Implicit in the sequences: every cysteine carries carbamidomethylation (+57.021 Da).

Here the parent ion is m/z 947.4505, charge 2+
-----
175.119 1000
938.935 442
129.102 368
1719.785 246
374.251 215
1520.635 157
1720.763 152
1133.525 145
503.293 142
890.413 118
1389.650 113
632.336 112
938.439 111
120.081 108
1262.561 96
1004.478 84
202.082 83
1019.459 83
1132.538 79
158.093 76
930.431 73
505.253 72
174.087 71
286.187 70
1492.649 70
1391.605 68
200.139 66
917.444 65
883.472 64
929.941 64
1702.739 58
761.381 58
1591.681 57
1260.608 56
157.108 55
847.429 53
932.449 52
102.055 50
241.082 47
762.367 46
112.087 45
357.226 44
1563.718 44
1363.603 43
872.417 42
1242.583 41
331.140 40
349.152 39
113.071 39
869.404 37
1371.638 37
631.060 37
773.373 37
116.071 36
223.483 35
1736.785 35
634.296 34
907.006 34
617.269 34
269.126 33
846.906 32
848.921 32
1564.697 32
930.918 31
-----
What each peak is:
102.06 → imm E
112.09 → imm R-NH3
120.08 → imm F
157.11 → y1-H2O
158.09 → y1-NH3
174.09 → a2
175.12 → y1
200.14 → int. AK
202.08 → b2
286.19 → y2-NH3
331.14 → b3-H2O
349.15 → b3
357.23 → y3-NH3
374.25 → y3
503.29 → y4
505.25 → b4
617.27 → b5-NH3
632.34 → y5
634.30 → b5
761.38 → y6
762.37 → b6
773.37 → y12++
846.91 → y13++
872.42 → y7-H2O
890.41 → y7
938.44 → prec-H2O++
938.94 → prec-NH3++
1004.48 → b8
1019.46 → y8
1132.54 → y9
1133.53 → b9
1242.58 → y10-H2O
1260.61 → y10
1262.56 → b10
1363.60 → a11
1371.64 → y11-H2O
1389.65 → y11
1391.61 → b11
1492.65 → a12
1520.64 → b12
1591.68 → b13
1702.74 → b14-NH3
1719.79 → b14
Ranking:
  NSFREQLEEEEEAKR - 99%
Precursor error: +0.0 ppm | Intensity explained: 77% | Bond coverage: 13 of 14 | Source protein: Myosin-9 (Myh9, Q8VDD5) | Taxon: Mus musculus | Measured neutral mass: 1892.886 Da | Stretches of unproven order: N1-S2

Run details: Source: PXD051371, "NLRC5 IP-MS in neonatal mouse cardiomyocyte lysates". Source organism: Mus musculus. The protease used was trypsin. Setup: Q Exactive HF, HCD.